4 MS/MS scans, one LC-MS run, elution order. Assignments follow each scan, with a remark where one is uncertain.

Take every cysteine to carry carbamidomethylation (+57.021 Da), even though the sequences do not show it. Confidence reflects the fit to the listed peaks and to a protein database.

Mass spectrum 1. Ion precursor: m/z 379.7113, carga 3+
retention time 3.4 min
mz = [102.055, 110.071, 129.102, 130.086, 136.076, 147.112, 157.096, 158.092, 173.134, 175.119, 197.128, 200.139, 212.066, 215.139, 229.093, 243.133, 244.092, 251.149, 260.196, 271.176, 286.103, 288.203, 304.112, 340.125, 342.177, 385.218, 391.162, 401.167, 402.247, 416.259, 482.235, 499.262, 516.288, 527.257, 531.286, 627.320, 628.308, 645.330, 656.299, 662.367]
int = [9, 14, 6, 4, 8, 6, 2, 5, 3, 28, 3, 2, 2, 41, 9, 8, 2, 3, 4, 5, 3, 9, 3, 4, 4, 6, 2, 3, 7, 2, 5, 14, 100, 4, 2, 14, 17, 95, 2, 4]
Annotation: none made
Sequences that fit: none found

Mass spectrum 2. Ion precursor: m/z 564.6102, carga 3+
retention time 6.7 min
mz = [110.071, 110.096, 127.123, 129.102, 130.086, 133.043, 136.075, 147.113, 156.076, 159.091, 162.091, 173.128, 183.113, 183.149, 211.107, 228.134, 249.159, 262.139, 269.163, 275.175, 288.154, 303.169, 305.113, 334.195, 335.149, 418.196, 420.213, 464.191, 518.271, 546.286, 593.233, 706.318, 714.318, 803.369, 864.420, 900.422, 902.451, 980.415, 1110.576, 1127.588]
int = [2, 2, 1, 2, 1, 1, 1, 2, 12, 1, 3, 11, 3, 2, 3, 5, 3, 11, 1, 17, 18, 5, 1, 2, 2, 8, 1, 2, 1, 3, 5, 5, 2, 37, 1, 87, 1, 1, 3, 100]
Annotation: none made
Sequences that fit: none found

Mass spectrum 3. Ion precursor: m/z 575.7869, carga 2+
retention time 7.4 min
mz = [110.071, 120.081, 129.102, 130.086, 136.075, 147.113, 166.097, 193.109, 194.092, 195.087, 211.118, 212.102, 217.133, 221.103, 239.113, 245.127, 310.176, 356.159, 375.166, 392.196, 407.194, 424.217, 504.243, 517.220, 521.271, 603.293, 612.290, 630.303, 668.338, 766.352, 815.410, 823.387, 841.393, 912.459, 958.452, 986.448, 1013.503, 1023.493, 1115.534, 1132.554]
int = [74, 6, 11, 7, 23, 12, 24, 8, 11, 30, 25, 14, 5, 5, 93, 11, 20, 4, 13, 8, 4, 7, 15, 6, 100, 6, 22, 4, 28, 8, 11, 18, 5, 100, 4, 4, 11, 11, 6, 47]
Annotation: 147.113: y1 +K, 912.459: y8, 1013.503: y9 +T, 239.113: b2 +HT, 129.102: y1-H2O, 130.086: y1-NH3, 221.103: b2-H2O, 986.448: b9-H2O, 211.118: a2, 110.071: imm H, 120.081: imm F
Sequences that fit:
* HTFTNSGMKK (likely)

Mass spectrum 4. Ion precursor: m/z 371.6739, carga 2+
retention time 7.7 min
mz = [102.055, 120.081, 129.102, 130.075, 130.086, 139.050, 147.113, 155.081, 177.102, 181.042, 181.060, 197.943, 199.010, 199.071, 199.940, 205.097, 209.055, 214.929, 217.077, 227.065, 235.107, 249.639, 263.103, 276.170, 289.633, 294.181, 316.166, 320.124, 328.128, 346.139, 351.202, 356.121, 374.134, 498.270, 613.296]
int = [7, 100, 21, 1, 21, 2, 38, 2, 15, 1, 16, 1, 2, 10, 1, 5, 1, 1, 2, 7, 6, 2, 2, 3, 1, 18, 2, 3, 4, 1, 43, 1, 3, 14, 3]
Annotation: none made
Sequences that fit: no reliable match

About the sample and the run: The protease used was trypsin. Instrument of acquisition: Orbitrap Fusion Lumos.